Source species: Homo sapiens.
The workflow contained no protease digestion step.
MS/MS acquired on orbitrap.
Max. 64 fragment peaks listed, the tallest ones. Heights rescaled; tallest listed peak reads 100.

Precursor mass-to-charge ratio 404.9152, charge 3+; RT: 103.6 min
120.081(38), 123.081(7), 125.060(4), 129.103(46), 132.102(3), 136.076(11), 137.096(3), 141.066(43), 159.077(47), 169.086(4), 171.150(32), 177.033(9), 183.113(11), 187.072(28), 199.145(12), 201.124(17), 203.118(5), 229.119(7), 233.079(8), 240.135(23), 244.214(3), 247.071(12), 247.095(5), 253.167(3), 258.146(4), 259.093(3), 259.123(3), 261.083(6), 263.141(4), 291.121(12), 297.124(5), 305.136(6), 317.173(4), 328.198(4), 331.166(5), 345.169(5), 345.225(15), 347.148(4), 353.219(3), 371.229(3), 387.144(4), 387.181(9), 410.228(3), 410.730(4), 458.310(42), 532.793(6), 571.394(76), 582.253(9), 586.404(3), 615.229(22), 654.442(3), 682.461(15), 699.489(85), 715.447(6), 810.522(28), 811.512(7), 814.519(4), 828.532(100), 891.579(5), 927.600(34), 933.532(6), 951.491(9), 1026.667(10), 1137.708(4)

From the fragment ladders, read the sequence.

With a charge of 3+, the precursor at m/z 404.9152 amounts to 1211.724 Da as a neutral molecule.

y series (read from the C-terminus; start 19.018, water plus a proton):
y1 132.102: +113.084 = L/I
y3 345.225: +213.123 = perhaps G + R, or N + V (order unknown)
y4 458.310: +113.085 = L/I
y5 571.394: +113.084 = L/I
y6 699.489: +128.095 = K
y7 828.532: +129.043 = E
y8 927.600: +99.068 = V
y9 1026.667: +99.067 = V
Gap from the last y ion to MH+: 186.06 = perhaps W, or A + D, or E + G (order unknown)

Putting the steps together: [186.06]VVEKLL[213.123]L. This is not a full sequence. Leu and Ile weigh the same, so both are written L.

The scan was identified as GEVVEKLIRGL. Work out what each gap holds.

186.06: GE, 186.064 by calculation
213.123: RG, 213.123 by calculation
The peptide's calculated mass is 1211.724 Da.

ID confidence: 99%
Interpreted peaks:
mz,ion
132.102,y1
159.077,a2
171.150,VV-CO internal
187.072,b2
199.145,VV internal
201.124,EV-CO internal
229.119,EV internal
258.146,a3
328.198,y3-NH3
345.225,y3
353.219,EKL-H2O internal
371.229,EKL internal
458.310,y4
571.394,y5
682.461,y6-NH3
699.489,y6
810.522,y7-H2O
811.512,y7-NH3
828.532,y7
927.600,y8
1026.667,y9
1137.708,y10-H2O